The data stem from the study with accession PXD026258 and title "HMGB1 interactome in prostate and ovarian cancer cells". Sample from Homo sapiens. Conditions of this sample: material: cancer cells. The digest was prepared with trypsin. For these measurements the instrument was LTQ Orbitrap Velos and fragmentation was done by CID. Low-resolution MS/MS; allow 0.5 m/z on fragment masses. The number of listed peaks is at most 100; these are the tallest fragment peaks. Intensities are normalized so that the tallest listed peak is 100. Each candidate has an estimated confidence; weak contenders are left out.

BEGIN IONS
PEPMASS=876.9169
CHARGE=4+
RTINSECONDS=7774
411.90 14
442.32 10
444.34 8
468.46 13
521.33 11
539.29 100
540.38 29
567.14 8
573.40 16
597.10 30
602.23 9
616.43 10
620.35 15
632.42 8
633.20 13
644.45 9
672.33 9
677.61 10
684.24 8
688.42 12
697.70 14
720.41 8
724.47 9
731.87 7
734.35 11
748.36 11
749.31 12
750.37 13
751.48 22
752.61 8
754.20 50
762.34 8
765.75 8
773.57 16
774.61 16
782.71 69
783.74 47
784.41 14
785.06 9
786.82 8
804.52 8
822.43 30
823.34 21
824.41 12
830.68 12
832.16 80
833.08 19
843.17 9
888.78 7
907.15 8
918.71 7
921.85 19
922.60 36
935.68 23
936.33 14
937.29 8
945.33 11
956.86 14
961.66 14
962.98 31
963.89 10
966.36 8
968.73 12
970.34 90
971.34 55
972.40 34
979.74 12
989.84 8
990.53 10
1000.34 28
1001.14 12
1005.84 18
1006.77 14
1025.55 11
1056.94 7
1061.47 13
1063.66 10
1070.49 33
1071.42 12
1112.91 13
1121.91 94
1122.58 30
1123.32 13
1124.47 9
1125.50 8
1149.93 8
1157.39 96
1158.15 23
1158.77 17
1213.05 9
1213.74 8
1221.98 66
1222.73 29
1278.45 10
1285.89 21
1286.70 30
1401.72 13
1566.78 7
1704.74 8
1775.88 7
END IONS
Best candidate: DDPVIEGPM(ox)YVTEM(ox)AFLSDPADGSLYILGTQK (prob. 55%)
Neutral mass: 3503.638 Da
Explained peaks:
mz,ion
411.90,y7²⁺
468.46,y8²⁺
567.14,b10²⁺
731.87,b13²⁺
822.43,y7
970.34,b9
971.34,b9+i
1213.74,b22²⁺